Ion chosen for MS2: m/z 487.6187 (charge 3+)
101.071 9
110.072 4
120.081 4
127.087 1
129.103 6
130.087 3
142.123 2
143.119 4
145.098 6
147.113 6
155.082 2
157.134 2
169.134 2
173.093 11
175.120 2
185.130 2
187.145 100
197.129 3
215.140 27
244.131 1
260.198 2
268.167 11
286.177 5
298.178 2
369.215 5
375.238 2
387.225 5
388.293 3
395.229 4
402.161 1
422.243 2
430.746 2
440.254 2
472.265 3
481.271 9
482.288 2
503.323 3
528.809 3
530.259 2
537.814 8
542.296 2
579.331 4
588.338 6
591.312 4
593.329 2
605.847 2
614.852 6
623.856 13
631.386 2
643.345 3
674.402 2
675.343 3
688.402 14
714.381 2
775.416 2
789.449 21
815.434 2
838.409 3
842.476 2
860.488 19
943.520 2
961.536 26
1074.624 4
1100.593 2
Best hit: TLATLTATGQDKIK
Confidence: secure, 99%
Runners-up: n/a
Modified residues: none
Molecular formula: C63H113N17O22
Calculated monoisotopic mass: 1459.8246 Da
Intensity explained: 86%
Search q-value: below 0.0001
From protein: Acetylornithine aminotransferase (argD, A0A4P6HPV3)
Measured neutral mass: 1459.834 Da
Ions assigned: Q immonium at 101.071; y1-H2O at 129.103; y1-NH3 at 130.087; int AT-CO at 145.098; y1 at 147.113; int AT-H2O at 155.082; int LA-CO at 157.134; int AT at 173.093; int LA at 185.130; a2 at 187.145; b2-H2O at 197.129; b2 at 215.140; int DK at 244.131; y2 at 260.198; b3-H2O at 268.167; b3 at 286.177; b4-H2O at 369.215; b4 at 387.225; y3 at 388.293; y7++ at 395.229; int TGQD at 402.161; y8++ at 430.746; y9-H2O++ at 472.265; y9++ at 481.271; y4 at 503.323; y10-H2O++ at 528.809; y10++ at 537.814; y11-H2O++ at 579.331; y11++ at 588.338; y12-H2O++ at 614.852; y12++ at 623.856; y5 at 631.386; y6 at 688.402; y7 at 789.449; y8-H2O at 842.476; y8 at 860.488; y9-H2O at 943.520; y9 at 961.536; y10 at 1074.624

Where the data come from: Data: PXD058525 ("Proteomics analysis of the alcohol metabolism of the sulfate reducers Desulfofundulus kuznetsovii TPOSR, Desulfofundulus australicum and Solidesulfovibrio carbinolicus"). Experimental condition: material: cells; genotype: wild type; treatment: electron donor: methanol; dose: 20 mM; medium: sulfate basal medium with cobalt and vitamin B12; time: mid-exponential phase. Digestion enzyme: trypsin. Instrument and fragmentation method: Orbitrap Exploris 480, HCD.